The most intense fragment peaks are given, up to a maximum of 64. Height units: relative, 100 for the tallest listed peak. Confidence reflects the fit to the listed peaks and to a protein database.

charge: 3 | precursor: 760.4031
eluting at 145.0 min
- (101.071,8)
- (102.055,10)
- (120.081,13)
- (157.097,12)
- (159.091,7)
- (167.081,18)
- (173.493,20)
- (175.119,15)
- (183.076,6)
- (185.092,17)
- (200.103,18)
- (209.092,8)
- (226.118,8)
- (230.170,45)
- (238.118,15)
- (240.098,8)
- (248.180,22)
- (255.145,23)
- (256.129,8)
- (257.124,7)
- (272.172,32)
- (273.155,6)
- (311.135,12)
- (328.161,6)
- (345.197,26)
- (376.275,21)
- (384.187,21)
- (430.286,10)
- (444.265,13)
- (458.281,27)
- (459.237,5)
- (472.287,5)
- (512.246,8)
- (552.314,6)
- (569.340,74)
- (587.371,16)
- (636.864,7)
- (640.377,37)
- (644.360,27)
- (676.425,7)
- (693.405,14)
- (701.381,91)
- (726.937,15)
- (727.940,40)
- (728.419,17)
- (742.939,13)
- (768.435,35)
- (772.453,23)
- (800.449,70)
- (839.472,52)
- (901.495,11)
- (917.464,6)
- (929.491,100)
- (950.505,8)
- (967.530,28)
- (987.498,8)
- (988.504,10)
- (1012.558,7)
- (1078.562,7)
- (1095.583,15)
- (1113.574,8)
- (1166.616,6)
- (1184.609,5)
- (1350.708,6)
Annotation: b(6) (929.491); b(4) (701.381); y(5) (569.340); b(5) (800.449); y(8) (839.472); whole tag (230.170); y(6) (640.377); y(7) (768.435); y(2) (272.172); y(9) (967.530); b(3) (644.360); b(2) (458.281); b(1) (345.197); a(5) (772.453); y(2)-NH3 (255.145); int PSAQ (384.187); int AQ (200.103); int PS-H2O (167.081); int PS (185.092); y(10) (1095.583); y(1) (175.119); int PSA-H2O (238.118); int GV (157.097); a(6) (901.495); a(2) (430.286); immonium E (102.055); immonium Q (101.071); int PSA (256.129); int PSAQQ (512.246); b(8) (1113.574); y(9)-NH3 (950.505); y(10)-NH3 (1078.562); immonium W (159.091); int QQ (257.124); y(13) (1350.708); int AQQ (328.161); y(5)-NH3 (552.314); y(11) (1166.616); y(4) (472.287); b(9) (1184.609)
Matches:
1) (tmt)-DIWGVEPSAQQAQAPSLPR [almost certain, 99%]
Modified residues: a TMT 6/10/11-plex tag on the N-terminus | Theoretical neutral mass: 2278.1909 Da | Mass error: -1.5 ppm | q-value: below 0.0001 | Residues whose order the peaks leave open: P7-S8, S16-L17

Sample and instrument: Taxon: Sus scrofa domesticus. Sample conditions: strain: Large White; material: myocardial tissue. Protease used: trypsin. How were the spectra acquired? On Orbitrap Fusion, using HCD.